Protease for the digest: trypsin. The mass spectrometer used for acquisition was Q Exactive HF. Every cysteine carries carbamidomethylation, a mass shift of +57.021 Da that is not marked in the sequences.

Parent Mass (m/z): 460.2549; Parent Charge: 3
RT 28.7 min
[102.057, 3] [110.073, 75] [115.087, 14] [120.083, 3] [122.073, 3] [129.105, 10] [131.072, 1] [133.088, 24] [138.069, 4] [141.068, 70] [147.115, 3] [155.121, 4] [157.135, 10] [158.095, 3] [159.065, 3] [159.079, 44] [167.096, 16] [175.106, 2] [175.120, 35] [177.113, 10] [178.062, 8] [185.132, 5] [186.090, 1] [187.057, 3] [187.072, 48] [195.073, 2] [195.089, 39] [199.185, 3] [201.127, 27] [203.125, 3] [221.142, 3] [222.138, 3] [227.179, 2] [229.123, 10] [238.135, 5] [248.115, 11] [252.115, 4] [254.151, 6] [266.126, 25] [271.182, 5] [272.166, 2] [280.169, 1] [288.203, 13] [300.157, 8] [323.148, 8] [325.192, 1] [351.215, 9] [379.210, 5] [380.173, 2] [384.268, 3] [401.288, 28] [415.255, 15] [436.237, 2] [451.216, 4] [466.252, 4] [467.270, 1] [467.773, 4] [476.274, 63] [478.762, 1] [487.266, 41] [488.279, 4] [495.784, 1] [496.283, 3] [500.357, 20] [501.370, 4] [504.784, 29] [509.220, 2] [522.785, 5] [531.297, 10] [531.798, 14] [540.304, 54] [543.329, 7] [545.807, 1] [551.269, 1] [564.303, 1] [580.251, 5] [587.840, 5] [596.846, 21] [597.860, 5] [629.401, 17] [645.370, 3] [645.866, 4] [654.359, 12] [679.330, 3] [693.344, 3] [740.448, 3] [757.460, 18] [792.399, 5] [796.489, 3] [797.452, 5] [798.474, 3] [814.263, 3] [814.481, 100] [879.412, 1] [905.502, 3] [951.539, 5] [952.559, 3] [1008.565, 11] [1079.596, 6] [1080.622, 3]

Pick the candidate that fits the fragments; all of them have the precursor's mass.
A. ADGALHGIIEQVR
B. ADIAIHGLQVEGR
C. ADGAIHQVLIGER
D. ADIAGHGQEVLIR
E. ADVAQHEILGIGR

Answer: D
b and y ions matched in the spectrum: 9 for A, 9 for B, 9 for C, 17 for D and 5 for E.

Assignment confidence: near certain
What each peak is: 110.073 (imm(H)), 158.095 (y1-NH3), 159.079 (a2), 175.120 (y1), 187.072 (b2), 195.089 (internal-GH), 266.126 (internal-AGH), 288.203 (y2), 300.157 (b3), 323.148 (internal-HGQ), 379.210 (internal-IAGH), 401.288 (y3), 467.270 (y8-H2O++), 476.274 (y8++), 495.784 (y9-H2O++), 500.357 (y4), 504.784 (y9++), 531.297 (y10-H2O++), 540.304 (y10++), 587.840 (y11-H2O++), 596.846 (y11++), 629.401 (y5), 654.359 (y12++), 757.460 (y6), 797.452 (y7-NH3), 814.481 (y7), 951.539 (y8), 1008.565 (y9), 1079.596 (y10)